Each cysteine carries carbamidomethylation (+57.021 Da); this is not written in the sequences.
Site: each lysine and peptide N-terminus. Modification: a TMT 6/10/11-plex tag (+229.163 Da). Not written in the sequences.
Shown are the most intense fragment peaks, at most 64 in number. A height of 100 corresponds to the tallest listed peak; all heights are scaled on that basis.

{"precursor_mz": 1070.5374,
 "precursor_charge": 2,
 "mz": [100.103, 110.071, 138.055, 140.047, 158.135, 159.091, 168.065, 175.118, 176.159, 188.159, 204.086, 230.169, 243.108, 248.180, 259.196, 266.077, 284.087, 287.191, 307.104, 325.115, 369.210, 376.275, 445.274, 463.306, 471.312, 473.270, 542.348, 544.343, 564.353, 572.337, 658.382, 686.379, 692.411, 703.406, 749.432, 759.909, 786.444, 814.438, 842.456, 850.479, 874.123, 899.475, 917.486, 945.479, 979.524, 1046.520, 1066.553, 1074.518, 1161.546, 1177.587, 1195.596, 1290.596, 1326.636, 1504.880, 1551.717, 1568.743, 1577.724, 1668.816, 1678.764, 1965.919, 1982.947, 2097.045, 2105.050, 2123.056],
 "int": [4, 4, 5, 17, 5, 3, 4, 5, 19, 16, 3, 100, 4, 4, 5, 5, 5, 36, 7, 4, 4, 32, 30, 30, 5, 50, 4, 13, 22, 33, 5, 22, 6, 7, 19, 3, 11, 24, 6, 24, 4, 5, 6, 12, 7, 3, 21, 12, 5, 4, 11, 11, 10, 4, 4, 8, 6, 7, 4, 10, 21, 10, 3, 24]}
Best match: GWVNQMESETGQTSK (prob. 0.99)
PTMs: only the fixed ones
Monoisotopic mass: 2139.0672 Da
Cleavages seen: 14 of 14
Source protein: Ras-GAP domain-containing protein (NEMVEDRAFT_v1g218988, A7SXE3)
Neutral mass: 2139.060 Da
Annotation: 159.09 [imm W], 230.17 [tag ion], 243.11 [internal-NQ], 259.20 [a1], 287.19 [b1], 376.28 [y1], 445.27 [a2], 463.31 [y2], 473.27 [b2], 544.34 [a3], 564.35 [y3], 572.34 [b3], 658.38 [a4], 686.38 [b4], 692.41 [y4], 749.43 [y5], 786.44 [a5], 814.44 [b5], 850.48 [y6], 917.49 [a6], 945.48 [b6], 979.52 [y7], 1046.52 [a7], 1066.55 [y8], 1074.52 [b7], 1161.55 [b8], 1177.59 [y9-H2O], 1195.60 [y9], 1290.60 [b9], 1326.64 [y10], 1551.72 [y12-NH3], 1568.74 [y12]

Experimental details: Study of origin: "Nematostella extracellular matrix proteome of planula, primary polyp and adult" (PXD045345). The sample was prepared from Nematostella vectensis. Conditions of this sample: material: decellularized mesoglea (extracellular matrix). Proteolysis was carried out with trypsin. The experiment used Q Exactive as its mass spectrometer.